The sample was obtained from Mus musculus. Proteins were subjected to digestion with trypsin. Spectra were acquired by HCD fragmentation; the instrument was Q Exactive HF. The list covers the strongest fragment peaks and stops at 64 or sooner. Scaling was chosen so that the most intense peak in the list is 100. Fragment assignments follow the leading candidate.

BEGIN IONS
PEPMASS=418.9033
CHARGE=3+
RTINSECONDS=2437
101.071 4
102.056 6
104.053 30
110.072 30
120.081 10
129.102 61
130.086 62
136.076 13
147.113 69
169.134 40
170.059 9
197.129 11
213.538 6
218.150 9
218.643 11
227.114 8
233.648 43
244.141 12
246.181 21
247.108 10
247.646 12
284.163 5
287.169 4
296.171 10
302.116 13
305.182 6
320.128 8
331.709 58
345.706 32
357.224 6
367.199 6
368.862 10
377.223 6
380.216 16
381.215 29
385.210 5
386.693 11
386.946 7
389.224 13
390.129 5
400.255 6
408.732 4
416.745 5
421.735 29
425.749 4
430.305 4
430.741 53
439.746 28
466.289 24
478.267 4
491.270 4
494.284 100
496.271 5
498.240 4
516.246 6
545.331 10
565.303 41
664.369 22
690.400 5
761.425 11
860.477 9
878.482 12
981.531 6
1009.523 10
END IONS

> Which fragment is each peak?
ion	m/z
y1	147.113
y2	246.181
y3	377.223
y4	478.267
y5	565.303
y6	664.369
y7	761.425
y7^2+	381.215
b2	244.141
b3	357.224
b4	494.284
b4^2+	247.646
b5^2+	296.171
b6	690.400
b6^2+	345.706
b7^2+	389.224
b8	878.482
b8^2+	439.746
b9	1009.523
y1-H2O	129.102
y1-NH3	130.086
b2-NH3	227.114
b5-H2O^2+	287.169
b7-H2O^2+	380.216
b8-H2O	860.477
b8-H2O^2+	430.741
a4	466.289
a9	981.531
PV-CO internal	169.134
PV internal	197.129
PVS internal	284.163
STM-H2O internal	302.116
STM internal	320.128
PVST internal	385.210
PVSTM internal	516.246
imm. M	104.053
imm. H	110.072

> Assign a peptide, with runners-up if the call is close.
SRIHPVSTMVK [very high, 99%]

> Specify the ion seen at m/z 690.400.
At m/z 690.400: b6, corresponding to the first 6 residues (SRIHPV), charge 1+.

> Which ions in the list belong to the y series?
y1, y2, y3, y4, y5, y6 and y7.

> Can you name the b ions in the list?
b2, b3, b4, b5, b6, b7, b8 and b9.